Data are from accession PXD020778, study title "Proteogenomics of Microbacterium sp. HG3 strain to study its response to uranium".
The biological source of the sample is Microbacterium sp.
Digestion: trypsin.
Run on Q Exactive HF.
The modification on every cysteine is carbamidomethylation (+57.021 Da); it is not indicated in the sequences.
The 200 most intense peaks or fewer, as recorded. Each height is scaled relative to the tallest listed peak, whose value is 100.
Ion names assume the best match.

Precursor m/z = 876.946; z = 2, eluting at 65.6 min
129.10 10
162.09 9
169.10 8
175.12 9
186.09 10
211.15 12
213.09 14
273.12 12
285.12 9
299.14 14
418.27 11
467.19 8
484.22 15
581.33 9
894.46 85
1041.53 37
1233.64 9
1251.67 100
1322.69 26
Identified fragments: y1-18 129.10, int. AP 169.10, int. GQ 186.09, int. PL 211.15, int. SGQ 273.12, b4-18 285.12, y4 418.27, b6-18 484.22, y5 581.33, y8 894.46, y9 1041.53, y11-18 1233.64, y11 1251.67, y12 1322.69
Rank 1: GTSGQAPLFPSEYSLAK
Confidence in the match: 90%
Modified residues: none
Chemical formula: C79H121N19O26
Monoisotopic mass: 1751.8730 Da
Matched intensity: 87%
Cleavages seen: 6 of 16
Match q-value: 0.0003